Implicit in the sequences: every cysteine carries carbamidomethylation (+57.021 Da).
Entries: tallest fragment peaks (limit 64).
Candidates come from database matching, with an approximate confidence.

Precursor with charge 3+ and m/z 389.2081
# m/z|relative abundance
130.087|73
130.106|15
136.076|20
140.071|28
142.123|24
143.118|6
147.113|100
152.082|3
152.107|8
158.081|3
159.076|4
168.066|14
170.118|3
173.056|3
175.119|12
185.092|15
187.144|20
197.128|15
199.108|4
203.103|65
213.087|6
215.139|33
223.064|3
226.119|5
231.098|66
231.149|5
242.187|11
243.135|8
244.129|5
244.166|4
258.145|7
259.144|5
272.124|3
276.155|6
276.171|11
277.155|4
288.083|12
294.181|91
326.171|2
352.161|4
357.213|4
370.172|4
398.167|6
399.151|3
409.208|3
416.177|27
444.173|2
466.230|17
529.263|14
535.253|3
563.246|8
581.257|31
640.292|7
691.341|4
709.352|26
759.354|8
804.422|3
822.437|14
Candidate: ITEIKDGDFK (almost certain)
Modifications: none
Elemental formula: C52H84N12O18
Share of listed intensity explained: 73%
Bonds covered: 8 of 9
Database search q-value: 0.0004
Observed mass: 1164.602 Da
Order taken from the database: I1-T2
Annotation: 147.113 [y1]; 294.181 [y2]; 409.208 [y3]; 466.230 [y4]; 581.257 [y5]; 709.352 [y6]; 822.437 [y7]; 215.139 [b2]; 130.087 [y1-NH3]; 276.171 [y2-H2O]; 277.155 [y2-NH3]; 563.246 [y5-H2O]; 691.341 [y6-H2O]; 804.422 [y7-H2O]; 197.128 [b2-H2O]; 326.171 [b3-H2O]; 187.144 [a2]; 173.056 [int DG]; 203.103 [int TE-CO]; 213.087 [int TE-H2O]; 231.098 [int TE]; 242.187 [int IK]; 243.135 [int EI]; 244.129 [int KD]; 288.083 [int DGD]; 357.213 [int IKD]; 416.177 [int KDGD]

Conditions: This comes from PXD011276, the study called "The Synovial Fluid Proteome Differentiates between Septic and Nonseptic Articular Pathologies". The biological source of the sample is Equus caballus. Recorded for this sample: material: synovial fluid; health: osteoarthritis; extract: ProteoMiner low-abundance protein enrichment, on-bead tryptic digest. Protease used: trypsin. Acquired on Q Exactive.